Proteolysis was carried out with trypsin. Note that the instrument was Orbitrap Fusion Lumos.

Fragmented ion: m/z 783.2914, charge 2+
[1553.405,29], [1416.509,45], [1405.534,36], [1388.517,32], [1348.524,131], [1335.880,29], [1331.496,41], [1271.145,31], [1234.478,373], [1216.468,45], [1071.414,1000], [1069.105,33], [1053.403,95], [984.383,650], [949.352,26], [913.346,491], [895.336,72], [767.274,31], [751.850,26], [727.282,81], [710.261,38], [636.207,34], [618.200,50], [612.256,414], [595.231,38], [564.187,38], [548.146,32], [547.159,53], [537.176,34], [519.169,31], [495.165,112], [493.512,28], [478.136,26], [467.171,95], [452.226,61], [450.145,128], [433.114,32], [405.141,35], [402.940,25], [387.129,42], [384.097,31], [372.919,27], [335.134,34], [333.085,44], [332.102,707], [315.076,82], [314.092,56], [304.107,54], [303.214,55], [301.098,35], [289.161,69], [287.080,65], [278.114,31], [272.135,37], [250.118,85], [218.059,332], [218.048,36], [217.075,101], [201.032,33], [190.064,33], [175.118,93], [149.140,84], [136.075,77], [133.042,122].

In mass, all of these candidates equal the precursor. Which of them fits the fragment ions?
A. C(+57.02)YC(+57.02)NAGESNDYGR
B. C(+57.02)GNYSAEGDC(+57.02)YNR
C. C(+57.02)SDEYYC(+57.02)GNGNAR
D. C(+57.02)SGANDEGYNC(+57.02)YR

B = C(+57.02)GNYSAEGDC(+57.02)YNR. b and y ion matches: 2 for A, 14 for B, 2 for C and 3 for D.

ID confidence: 99%
Fragment annotation: 133.042 [a1], 136.075 [immonium Y], 175.118 [y1], 190.064 [a2], 218.059 [b2], 250.118 [internal NY-CO], 272.135 [y2-NH3], 278.114 [internal NY], 289.161 [y2], 304.107 [a3], 314.092 [b3-H2O], 315.076 [b3-NH3], 332.102 [b3], 333.085 [internal GDC(+57.02)], 335.134 [internal GNY], 452.226 [y3], 467.171 [a4], 478.136 [b4-NH3], 495.165 [b4], 564.187 [b5-H2O], 595.231 [y4-NH3], 612.256 [y4], 636.207 [b6-NH3], 710.261 [y5-NH3], 727.282 [y5], 767.274 [y6-NH3], 895.336 [y7-H2O], 913.346 [y7], 984.383 [y8], 1053.403 [y9-H2O], 1071.414 [y9], 1216.468 [y10-H2O], 1234.478 [y10], 1331.496 [y11-NH3], 1348.524 [y11], 1388.517 [y12-NH3], 1405.534 [y12]